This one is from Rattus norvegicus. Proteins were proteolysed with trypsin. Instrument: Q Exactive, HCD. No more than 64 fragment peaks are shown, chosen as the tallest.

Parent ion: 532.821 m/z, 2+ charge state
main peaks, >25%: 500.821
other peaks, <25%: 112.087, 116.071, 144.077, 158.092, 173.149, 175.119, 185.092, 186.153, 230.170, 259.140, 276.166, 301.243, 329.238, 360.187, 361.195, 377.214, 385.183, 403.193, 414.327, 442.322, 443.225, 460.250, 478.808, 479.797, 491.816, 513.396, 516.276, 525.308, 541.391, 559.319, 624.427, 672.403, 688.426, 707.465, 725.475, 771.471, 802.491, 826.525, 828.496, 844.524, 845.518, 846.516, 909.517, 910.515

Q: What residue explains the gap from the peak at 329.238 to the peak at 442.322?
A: The gap comes to 113.084. The residue that fits is leucine or isoleucine (L/I), residue mass 113.084.

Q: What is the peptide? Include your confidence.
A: (tmt)-VIVM(ox)TTR
Estimated confidence: almost certain

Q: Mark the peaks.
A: [(500.821, "precursor-CH4SO++"), (513.396, "a3+"), (175.119, "y1+"), (230.170, "whole tag"), (442.322, "b2+"), (329.238, "b1+"), (541.391, "b3+"), (301.243, "a1+"), (672.403, "y6-CH4SO+"), (624.427, "b4-CH4SO+"), (259.140, "y2-NH3+"), (158.092, "y1-NH3+"), (414.327, "a2+"), (276.166, "y2+"), (360.187, "y3-NH3+"), (725.475, "b5-CH4SO+"), (559.319, "y5-CH4SO+"), (377.214, "y3+"), (460.250, "y4-CH4SO+"), (112.087, "R-NH3 immonium"), (688.426, "b4+"), (826.525, "b6-CH4SO+")]